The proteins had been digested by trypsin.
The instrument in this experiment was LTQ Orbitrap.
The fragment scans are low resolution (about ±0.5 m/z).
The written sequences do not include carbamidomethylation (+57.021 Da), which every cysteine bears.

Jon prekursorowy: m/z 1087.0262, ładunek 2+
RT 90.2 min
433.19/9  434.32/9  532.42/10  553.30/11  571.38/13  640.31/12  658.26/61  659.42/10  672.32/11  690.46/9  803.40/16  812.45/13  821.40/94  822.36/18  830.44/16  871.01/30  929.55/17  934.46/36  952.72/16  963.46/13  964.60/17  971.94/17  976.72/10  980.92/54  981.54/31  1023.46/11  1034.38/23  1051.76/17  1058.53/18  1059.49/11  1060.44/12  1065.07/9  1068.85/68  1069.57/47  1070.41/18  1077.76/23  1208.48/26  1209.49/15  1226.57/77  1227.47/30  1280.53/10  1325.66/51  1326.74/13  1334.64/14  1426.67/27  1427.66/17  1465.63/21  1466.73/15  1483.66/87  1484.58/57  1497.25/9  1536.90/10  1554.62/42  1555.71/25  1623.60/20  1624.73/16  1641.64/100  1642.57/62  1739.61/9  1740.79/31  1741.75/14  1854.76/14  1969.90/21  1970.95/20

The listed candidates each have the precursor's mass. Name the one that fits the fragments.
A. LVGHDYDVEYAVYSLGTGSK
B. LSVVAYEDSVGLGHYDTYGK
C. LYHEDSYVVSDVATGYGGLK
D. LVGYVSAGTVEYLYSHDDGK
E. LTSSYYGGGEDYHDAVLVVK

Candidate D. Matches (b and y ions) = 3 for A, 4 for B, 2 for C, 21 for D and 1 for E.

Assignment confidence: 99%
Peaks accounted for: b4 (433.19), y4 (434.32), b5 (532.42), y5-H2O (553.30), y5 (571.38), y6-H2O (640.31), y6 (658.26), y6+i (659.42), b7-H2O (672.32), b7 (690.46), y7-H2O (803.40), y15-H2O²⁺ (812.45), y7 (821.40), y7+i (822.36), b9-H2O (830.44), y16²⁺ (871.01), b10-H2O (929.55), y8 (934.46), y17²⁺ (952.72), y18-H2O²⁺ (971.94), y18²⁺ (980.92), b11-H2O (1058.53), b11-H2O+i (1059.49), y10-H2O (1208.48), y10 (1226.57), y10+i (1227.47), y11 (1325.66), y11+i (1326.74), b13-H2O (1334.64), y12 (1426.67), y12+i (1427.66), y13-H2O (1465.63), y13-H2O+i (1466.73), y13 (1483.66), y13+i (1484.58), y14 (1554.62), y14+i (1555.71), y15 (1641.64), y15+i (1642.57), y16 (1740.79), y16+i (1741.75), b17 (1854.76), b18 (1969.90), b18+i (1970.95)